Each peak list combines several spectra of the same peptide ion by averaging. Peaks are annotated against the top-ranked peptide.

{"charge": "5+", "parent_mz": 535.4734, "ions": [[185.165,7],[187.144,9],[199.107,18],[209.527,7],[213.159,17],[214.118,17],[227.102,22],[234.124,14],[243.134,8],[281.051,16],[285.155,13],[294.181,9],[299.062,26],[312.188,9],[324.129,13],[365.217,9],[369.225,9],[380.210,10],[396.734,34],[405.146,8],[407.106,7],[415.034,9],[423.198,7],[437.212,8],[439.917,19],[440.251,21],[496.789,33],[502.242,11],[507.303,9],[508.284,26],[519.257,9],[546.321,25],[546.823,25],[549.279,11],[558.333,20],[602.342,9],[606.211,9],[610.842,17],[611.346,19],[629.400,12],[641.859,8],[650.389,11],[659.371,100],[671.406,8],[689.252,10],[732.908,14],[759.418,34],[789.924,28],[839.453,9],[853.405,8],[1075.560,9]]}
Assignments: 285.16 is internal-AVN | 396.73 is y7++ | 439.92 is y12+++ | 440.25 is y12+++ isotope | 496.79 is y9++ | 546.32 is y10++ | 546.82 is y10++ isotope | 602.34 is y11-NH3++ | 606.21 is b6-H2O+ | 610.84 is y11++ | 611.35 is y11++ isotope | 659.37 is y12++ | 732.91 is y13++ | 789.92 is y14++ | 839.45 is y15++
First choice: YSDNGSTLSAVNFPEVSLPLHGGRR
Confidence: 0.90
Modified residues: none
Formula: C116H181N35O38
Bonds covered: 8 of 24
Protein match: D-3-phosphoglycerate dehydrogenase (serA, P0A9T0)
Residues the ladder does not order: Y1-A10, S17-L18, P19-R25

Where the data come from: Species: Escherichia coli. Note that fragmentation was by HCD.